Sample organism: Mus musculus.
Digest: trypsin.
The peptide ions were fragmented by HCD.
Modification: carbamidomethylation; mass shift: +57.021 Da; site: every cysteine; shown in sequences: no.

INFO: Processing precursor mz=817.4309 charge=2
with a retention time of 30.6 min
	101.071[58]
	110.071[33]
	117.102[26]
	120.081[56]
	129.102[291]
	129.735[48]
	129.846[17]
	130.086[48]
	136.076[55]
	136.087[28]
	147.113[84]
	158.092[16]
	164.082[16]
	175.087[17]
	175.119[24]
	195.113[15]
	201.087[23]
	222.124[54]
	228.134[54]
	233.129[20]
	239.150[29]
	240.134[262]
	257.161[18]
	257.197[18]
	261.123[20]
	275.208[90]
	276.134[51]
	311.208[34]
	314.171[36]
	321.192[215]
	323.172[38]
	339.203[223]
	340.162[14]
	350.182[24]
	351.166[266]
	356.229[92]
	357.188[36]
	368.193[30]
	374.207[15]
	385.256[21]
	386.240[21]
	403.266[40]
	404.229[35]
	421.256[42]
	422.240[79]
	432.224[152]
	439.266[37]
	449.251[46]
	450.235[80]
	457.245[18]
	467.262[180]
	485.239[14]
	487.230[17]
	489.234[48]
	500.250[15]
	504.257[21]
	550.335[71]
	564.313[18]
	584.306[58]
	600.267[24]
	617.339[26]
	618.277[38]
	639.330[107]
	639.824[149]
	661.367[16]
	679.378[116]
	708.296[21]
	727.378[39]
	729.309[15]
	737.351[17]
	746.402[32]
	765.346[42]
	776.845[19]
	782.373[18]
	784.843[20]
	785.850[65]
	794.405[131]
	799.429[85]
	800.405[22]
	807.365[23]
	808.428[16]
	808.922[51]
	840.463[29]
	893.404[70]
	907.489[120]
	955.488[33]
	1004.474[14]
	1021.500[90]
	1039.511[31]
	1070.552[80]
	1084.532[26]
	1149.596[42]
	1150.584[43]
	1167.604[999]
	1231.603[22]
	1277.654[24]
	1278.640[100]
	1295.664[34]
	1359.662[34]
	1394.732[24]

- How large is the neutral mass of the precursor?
  M = (m/z − 1.00728) × 2 = 1632.847 Da.

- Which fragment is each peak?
  y9+ = 1167.604 | y1-H2O+ = 129.102 | b2+ = 240.134 | b3+ = 339.203 | b3-H2O+ = 321.192 | b4+ = 467.262 | y10-NH3++ = 639.824 | y6+ = 794.405 | y7+ = 907.489 | y5+ = 679.378 | y10-H2O++ = 639.330 | y10-NH3+ = 1278.640 | int. KVQ = 356.229 | y2+ = 275.208 | y1+ = 147.113 | b4-NH3+ = 450.235 | y8+ = 1070.552 | y4+ = 550.335 | y9++ = 584.306 | imm Q = 101.071 | imm F = 120.081 | imm Y = 136.076 | b2-H2O+ = 222.124 | int. VQ = 228.134 | precursor-NH3++ = 808.922 | int. FQ = 276.134 | int. PYLD = 489.234 | y1-NH3+ = 130.086 | b4-H2O+ = 449.251 | y9-NH3+ = 1150.584 | y9-H2O+ = 1149.596 | int. PYLDEF = 765.346 | y3+ = 403.266 | b6+ = 727.378 | int. PYLDE = 618.277 | a4+ = 439.266 | int. FQK = 404.229 | a3+ = 311.208 | y10+ = 1295.664 | b11+ = 1359.662 | b8+ = 955.488 | b7+ = 840.463 | b9+ = 1084.532 | y10-H2O+ = 1277.654 | y11+ = 1394.732 | b10+ = 1231.603 | y3-H2O+ = 385.256 | y3-NH3+ = 386.240 | int. PY = 261.123 | int. PY-CO = 233.129 | int. QK = 257.161 | b5+ = 564.313 | y2-H2O+ = 257.197 | y5-H2O+ = 661.367 | precursor-H2O++ = 808.428 | int. PYL = 374.207

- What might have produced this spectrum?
  (-17.03)-QKVQPYLDEFQKK (near certain, 99%)

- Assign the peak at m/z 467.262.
  Ion b4+ is the peak at m/z 467.262: the first 4 residues (QKVQ), charge 1+.

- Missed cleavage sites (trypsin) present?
  2; cleavage was missed after K2 and K12.